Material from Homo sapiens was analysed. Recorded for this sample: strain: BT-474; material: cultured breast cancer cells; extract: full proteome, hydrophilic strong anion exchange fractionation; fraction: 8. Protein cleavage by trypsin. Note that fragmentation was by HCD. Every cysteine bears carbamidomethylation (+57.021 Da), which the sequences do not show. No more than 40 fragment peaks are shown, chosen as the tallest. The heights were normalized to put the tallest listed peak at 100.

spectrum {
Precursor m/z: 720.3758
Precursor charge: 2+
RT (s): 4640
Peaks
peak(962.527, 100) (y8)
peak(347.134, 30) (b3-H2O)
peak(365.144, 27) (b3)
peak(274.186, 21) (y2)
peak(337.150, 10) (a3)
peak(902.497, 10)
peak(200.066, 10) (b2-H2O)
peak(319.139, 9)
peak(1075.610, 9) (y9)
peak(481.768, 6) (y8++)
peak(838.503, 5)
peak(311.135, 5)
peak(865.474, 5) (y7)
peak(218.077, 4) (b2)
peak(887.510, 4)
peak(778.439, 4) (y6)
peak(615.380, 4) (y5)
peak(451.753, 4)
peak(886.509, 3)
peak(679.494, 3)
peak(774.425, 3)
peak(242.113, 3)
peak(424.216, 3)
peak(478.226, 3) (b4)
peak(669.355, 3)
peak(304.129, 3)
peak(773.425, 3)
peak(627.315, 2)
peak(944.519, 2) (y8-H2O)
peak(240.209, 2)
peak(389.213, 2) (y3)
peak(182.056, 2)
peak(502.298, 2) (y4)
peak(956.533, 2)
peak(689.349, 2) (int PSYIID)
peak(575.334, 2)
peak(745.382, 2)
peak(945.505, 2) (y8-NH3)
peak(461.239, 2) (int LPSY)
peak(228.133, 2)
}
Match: [+43.0058]-SSFLPSYIIDVR 99%
PTMs: carbamylation on the N-terminus
Elemental formula: C66H102N16O20
Calculated mass: 1438.7456 Da
Species: Homo sapiens
Neutral mass: 1438.737 Da
Order taken from the database: S1-S2, V11-R12